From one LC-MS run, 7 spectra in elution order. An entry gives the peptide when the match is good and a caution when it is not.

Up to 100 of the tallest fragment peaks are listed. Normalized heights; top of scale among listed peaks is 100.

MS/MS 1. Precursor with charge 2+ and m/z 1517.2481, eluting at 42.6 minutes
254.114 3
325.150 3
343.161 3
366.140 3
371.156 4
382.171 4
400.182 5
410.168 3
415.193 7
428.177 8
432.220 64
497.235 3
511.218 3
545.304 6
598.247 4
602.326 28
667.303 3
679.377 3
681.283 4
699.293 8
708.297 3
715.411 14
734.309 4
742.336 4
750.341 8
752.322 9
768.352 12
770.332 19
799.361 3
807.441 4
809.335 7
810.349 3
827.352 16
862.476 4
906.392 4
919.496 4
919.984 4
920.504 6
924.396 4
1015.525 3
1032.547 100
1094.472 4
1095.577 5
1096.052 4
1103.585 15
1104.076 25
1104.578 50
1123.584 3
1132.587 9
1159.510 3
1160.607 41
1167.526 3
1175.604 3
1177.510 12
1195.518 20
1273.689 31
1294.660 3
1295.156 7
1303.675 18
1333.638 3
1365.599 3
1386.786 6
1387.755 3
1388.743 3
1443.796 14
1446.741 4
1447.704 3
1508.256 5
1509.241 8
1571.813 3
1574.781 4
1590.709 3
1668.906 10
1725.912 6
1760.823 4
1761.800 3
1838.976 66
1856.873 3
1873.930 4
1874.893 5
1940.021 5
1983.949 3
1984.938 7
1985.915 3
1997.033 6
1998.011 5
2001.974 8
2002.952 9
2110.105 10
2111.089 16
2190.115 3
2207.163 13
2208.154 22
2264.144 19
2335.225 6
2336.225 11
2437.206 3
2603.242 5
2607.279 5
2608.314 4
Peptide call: GPSGEP[+15.9949]GTAGPP[+15.9949]GTP[+15.9949]GPQGILGAP[+15.9949]GFLGLP[+15.9949]GSR (prob. 70%)
Fragment ions: 325.150 internal GPP[+15.9949]G, 343.161 internal P[+15.9949]GTA, 371.156 internal PSGE, 400.182 a5, 410.168 b5-H2O, 415.193 y4-NH3, 428.177 b5, 432.220 y4, 497.235 internal P[+15.9949]GTAGP, 545.304 y5, 598.247 b7, 602.326 y6, 681.283 b8-H2O, 699.293 b8, 715.411 y7, 742.336 a9, 752.322 b9-H2O, 770.332 b9, 799.361 a10, 809.335 b10-H2O, 827.352 b10, 862.476 y8, 906.392 b11-H2O, 919.496 y9, 919.984 y19²⁺, 924.396 b11, 1015.525 y10-NH3, 1032.547 y10, 1094.472 b13, 1095.577 y23-NH3²⁺, 1103.585 y11, 1104.076 y23²⁺, 1104.578 y23²⁺+i, 1123.584 y24-H2O²⁺, 1132.587 y24²⁺, 1160.607 y12, 1167.526 a14, 1177.510 b14-H2O, 1195.518 b14, 1273.689 y13, 1294.660 y28-H2O²⁺, 1295.156 y28-NH3²⁺, 1303.675 y28²⁺, 1365.599 b16, 1386.786 y14, 1443.796 y15, 1508.256 parent-H2O²⁺, 1590.709 b18, 1668.906 y17, 1725.912 y18, 1760.823 b20, 1838.976 y19, 1856.873 b21-NH3, 1940.021 y20, 1983.949 b23-H2O, 1984.938 b23-NH3, 1997.033 y21, 2001.974 b23, 2110.105 y22, 2190.115 y23-NH3, 2207.163 y23, 2208.154 y23+i, 2264.144 y24, 2335.225 y25, 2336.225 y25+i

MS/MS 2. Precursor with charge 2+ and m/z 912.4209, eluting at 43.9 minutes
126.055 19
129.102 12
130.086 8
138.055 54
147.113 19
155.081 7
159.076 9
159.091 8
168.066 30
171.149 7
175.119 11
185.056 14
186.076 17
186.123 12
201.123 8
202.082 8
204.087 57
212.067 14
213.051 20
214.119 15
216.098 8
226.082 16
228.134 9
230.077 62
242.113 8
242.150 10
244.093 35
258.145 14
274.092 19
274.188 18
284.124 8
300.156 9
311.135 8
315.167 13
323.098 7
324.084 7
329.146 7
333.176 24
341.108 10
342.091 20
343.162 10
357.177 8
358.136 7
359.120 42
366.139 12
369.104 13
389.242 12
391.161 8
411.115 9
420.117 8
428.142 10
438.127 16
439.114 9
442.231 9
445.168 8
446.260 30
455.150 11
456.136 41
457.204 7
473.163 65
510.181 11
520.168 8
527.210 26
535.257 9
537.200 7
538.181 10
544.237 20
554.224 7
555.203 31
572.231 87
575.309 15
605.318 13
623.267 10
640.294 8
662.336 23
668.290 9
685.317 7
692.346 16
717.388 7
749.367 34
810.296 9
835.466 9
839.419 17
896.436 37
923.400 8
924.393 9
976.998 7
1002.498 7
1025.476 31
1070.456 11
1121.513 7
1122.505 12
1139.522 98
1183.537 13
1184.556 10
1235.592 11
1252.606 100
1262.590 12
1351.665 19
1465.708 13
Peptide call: DNENVINEFSSELE[+57.0215]K (prob. 75%)
Fragment ions: 129.102 y1-H2O, 130.086 y1-NH3, 147.113 y1, 186.123 internal NV-CO, 202.082 a2, 212.067 b2-H2O, 213.051 b2-NH3, 214.119 internal NV, 216.098 internal NE-CO, 226.082 internal NE-H2O, 228.134 internal IN, 230.077 b2, 244.093 internal NE, 300.156 internal LE[+57.0215], 315.167 y2-H2O, 333.176 y2, 341.108 b3-H2O, 342.091 b3-NH3, 343.162 internal ENV, 357.177 internal INE, 358.136 internal NEN, 359.120 b3, 391.161 internal NEF, 445.168 a4, 446.260 y3, 455.150 b4-H2O, 456.136 b4-NH3, 457.204 internal NENV, 473.163 b4, 544.237 a5, 554.224 b5-H2O, 555.203 b5-NH3, 572.231 b5, 575.309 y4, 662.336 y5, 668.290 b6-NH3, 685.317 b6, 749.367 y6, 896.436 y7, 1025.476 y8, 1121.513 y9-H2O, 1122.505 y9-NH3, 1139.522 y9, 1252.606 y10, 1351.665 y11, 1465.708 y12

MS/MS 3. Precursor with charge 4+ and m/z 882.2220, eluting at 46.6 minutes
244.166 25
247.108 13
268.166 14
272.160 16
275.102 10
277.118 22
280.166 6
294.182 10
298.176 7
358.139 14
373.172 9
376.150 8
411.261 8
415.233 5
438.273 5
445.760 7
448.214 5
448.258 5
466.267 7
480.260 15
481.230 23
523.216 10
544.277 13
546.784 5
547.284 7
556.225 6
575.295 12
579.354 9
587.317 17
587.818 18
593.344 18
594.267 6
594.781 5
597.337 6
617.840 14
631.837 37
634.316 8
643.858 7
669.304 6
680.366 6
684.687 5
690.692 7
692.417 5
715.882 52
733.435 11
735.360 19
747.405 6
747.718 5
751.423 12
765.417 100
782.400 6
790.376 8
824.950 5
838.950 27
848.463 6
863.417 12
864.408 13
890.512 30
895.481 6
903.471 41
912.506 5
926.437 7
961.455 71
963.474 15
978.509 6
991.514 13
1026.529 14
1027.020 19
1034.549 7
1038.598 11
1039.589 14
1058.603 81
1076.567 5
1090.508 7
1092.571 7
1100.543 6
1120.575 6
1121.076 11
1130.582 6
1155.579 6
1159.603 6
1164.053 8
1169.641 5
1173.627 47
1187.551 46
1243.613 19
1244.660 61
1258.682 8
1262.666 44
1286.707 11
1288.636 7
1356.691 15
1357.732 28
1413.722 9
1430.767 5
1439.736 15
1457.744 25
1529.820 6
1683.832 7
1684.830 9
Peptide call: [+57.0215]-TLKPVHC[+57.0215]AQGLPAVFEYTVLGEPAPTVLWFK (prob. 50%); or TLKPVH[+57.0215]C[+57.0215]AQGLPAVFEYTVLGEPAPTVLWFK (prob. 10%)
Same sequence; the site is what is uncertain.
Fragment ions under the best match: 244.166 a2, 268.166 internal GLP, 272.160 b2, 277.118 internal FE, 280.166 internal PTV-H2O, 294.182 y2, 298.176 internal PTV, 411.261 internal PTVL, 415.233 internal PAVF, 445.760 y7²⁺, 466.267 internal PAPTV, 480.260 y3, 544.277 internal PAVFE, 546.784 b9²⁺, 575.295 b10²⁺, 579.354 b5-NH3, 593.344 y4, 597.337 internal PTVLW, 631.837 b11²⁺, 680.366 b12²⁺, 690.692 b18³⁺, 692.417 y5, 715.882 b13²⁺, 733.435 b6, 765.417 b14²⁺, 838.950 b15²⁺, 890.512 y7, 903.471 b16²⁺, 978.509 b27³⁺, 1026.529 b18-H2O²⁺, 1027.020 b18-NH3²⁺, 1058.603 y9, 1092.571 b9, 1169.641 y10-H2O, 1244.660 y11, 1262.666 b11, 1413.722 b13-NH3, 1430.767 b13, 1529.820 b14

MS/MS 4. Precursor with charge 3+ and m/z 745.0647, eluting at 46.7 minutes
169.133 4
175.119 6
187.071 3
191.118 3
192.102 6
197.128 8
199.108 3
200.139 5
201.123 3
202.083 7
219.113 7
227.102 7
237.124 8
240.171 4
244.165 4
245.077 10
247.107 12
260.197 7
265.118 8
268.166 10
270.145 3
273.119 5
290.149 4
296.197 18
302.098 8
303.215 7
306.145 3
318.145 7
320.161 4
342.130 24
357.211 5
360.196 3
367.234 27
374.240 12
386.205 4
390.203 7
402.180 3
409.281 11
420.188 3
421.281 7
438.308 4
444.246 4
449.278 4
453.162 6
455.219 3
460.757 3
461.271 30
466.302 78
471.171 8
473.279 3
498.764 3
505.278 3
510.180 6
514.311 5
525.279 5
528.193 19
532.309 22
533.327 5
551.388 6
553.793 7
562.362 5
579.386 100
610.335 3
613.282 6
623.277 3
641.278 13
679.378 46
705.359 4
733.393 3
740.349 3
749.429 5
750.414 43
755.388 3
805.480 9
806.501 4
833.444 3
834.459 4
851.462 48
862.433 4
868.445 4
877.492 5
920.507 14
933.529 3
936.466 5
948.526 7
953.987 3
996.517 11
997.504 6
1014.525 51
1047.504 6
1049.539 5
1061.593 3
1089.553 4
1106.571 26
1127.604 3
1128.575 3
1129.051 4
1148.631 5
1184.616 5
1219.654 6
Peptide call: [+57.0215]-IPVVLPEDEGIYTAFASNIK (prob. 70%)
Fragment ions: 169.133 internal PV-CO, 187.071 internal EG, 191.118 internal AF-CO, 197.128 internal PV, 199.108 internal PE-CO, 202.083 internal SN, 219.113 internal AF, 227.102 internal PE, 237.124 internal YT-CO, 240.171 a2, 245.077 internal ED, 247.107 internal YT-H2O, 260.197 y2, 265.118 internal YT, 268.166 b2, 273.119 internal ASN, 290.149 internal AFA, 296.197 internal PVV, 302.098 internal DEG, 306.145 internal FAS, 320.161 internal TAF, 342.130 internal PED, 357.211 y3-NH3, 367.234 b3, 374.240 y3, 386.205 internal ASNI, 409.281 internal PVVL, 420.188 internal FASN, 438.308 a4, 444.246 y4-NH3, 461.271 y4, 466.302 b4, 471.171 internal PEDE, 498.764 y9-H2O²⁺, 528.193 internal PEDEG, 532.309 y5, 551.388 a5, 579.386 b5, 641.278 internal PEDEGI, 679.378 y6, 733.393 y7-NH3, 750.414 y7, 805.480 b7, 833.444 y8-H2O, 851.462 y8, 920.507 b8, 996.517 y9-H2O, 997.504 y9-NH3, 1014.525 y9, 1106.571 b10, 1127.604 y10, 1219.654 b11

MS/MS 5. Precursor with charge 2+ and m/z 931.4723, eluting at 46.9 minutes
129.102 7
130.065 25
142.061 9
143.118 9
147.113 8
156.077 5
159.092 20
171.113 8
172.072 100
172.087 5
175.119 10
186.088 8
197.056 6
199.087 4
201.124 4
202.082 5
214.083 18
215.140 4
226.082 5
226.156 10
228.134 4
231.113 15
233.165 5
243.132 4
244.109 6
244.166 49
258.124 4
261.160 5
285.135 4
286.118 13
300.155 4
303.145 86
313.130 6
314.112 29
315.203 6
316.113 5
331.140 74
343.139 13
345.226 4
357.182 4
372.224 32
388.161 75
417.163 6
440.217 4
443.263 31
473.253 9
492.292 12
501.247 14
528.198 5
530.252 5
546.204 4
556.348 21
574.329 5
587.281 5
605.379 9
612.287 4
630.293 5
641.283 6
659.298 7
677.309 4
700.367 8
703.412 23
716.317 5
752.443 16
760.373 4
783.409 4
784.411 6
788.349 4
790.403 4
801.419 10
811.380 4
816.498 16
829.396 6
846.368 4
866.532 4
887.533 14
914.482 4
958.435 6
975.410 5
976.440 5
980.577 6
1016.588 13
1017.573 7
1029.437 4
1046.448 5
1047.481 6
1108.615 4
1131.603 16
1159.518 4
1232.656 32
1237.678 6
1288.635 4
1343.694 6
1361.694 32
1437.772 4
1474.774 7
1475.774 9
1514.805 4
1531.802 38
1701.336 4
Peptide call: [+57.0215]-SWGLETDEALFLAGAPK (prob. 55%)
Fragment ions: 129.102 y1-H2O, 143.118 internal GL-CO, 147.113 y1, 159.092 immonium W, 171.113 internal GL, 215.140 internal LE-CO, 226.156 y2-H2O, 233.165 internal LF-CO, 243.132 internal LE, 244.109 internal WG, 244.166 y2, 261.160 internal LF, 300.155 internal GLE, 303.145 a2, 313.130 b2-H2O, 315.203 y3, 316.113 internal DEA, 331.140 b2, 372.224 y4, 388.161 b3, 417.163 internal TDEA, 443.263 y5, 473.253 a4, 501.247 b4, 556.348 y6, 612.287 b5-H2O, 630.293 b5, 703.412 y7, 816.498 y8, 846.368 b7, 887.533 y9, 975.410 b8, 1016.588 y10, 1046.448 b9, 1131.603 y11, 1159.518 b10, 1232.656 y12, 1343.694 y13-H2O, 1361.694 y13, 1474.774 y14, 1475.774 y14+i, 1531.802 y15

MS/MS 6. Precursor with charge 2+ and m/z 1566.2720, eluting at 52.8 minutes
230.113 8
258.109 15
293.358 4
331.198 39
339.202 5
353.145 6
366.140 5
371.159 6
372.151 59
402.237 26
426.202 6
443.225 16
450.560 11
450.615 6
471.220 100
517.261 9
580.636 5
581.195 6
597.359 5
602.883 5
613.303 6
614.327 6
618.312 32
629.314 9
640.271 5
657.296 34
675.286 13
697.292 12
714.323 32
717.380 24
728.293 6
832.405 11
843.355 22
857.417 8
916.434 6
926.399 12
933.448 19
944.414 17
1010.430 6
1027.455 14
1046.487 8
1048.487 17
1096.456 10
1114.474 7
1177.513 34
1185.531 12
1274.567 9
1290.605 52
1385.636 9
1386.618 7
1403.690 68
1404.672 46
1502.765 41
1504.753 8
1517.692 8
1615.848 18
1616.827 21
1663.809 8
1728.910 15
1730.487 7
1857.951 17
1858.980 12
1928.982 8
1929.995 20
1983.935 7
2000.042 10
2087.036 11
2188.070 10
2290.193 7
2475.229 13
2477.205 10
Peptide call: [+57.0215]-AENVWGETTSAAELLVLLEDTDVTDAPSK (prob. 75%)
Fragment ions: 230.113 a2, 258.109 b2, 331.198 y3, 371.159 internal DAPS, 372.151 b3, 402.237 y4, 443.225 a4, 471.220 b4, 517.261 y5, 618.312 y6, 640.271 b5-NH3, 657.296 b5, 697.292 b6-NH3, 714.323 b6, 717.380 y7, 832.405 y8, 843.355 b7, 916.434 y9-NH3, 926.399 b8-H2O, 933.448 y9, 944.414 b8, 1027.455 b9-H2O, 1048.487 y10, 1114.474 b10-H2O, 1177.513 y11, 1185.531 b11-H2O, 1274.567 b12, 1290.605 y12, 1403.690 y13, 1502.765 y14, 1615.848 y15, 1728.910 y16, 1857.951 y17, 1928.982 y18, 2000.042 y19, 2087.036 y20, 2475.229 y24

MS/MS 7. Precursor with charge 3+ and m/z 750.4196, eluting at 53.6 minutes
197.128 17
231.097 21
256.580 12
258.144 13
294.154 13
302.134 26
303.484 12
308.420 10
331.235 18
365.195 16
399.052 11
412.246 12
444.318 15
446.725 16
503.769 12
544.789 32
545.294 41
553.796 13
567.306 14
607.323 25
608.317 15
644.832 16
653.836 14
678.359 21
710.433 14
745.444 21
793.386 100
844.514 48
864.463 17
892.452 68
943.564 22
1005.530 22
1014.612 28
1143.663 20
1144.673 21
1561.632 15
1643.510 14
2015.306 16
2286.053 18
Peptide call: [+57.0215]-VHAELADVLTEAVVDSVLAIK (prob. 45%); or VH[+57.0215]AELADVLTEAVVDSVLAIK (prob. 25%)
Same sequence; the site is what is uncertain.
Fragment ions under the best match: 231.097 internal TE, 294.154 b2, 302.134 internal TEA, 331.235 y3, 365.195 b3, 444.318 y4, 446.725 b8²⁺, 544.789 b10-H2O²⁺, 545.294 b10-H2O²⁺+i, 553.796 b10²⁺, 607.323 b5, 644.832 b12-H2O²⁺, 653.836 b12²⁺, 678.359 b6, 745.444 y7, 793.386 b7, 844.514 y8, 864.463 a8, 892.452 b8, 1005.530 b9, 1014.612 y10, 1143.663 y11, 1144.673 y11+i

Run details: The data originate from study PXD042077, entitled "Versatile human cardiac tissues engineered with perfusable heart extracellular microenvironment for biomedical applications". Species of origin: Sus scrofa domesticus. Sample conditions: material: decellularized heart extracellular matrix hydrogel. Cleaved with trypsin. The mass spectrometer used was Q Exactive HF, with HCD as the fragmentation method.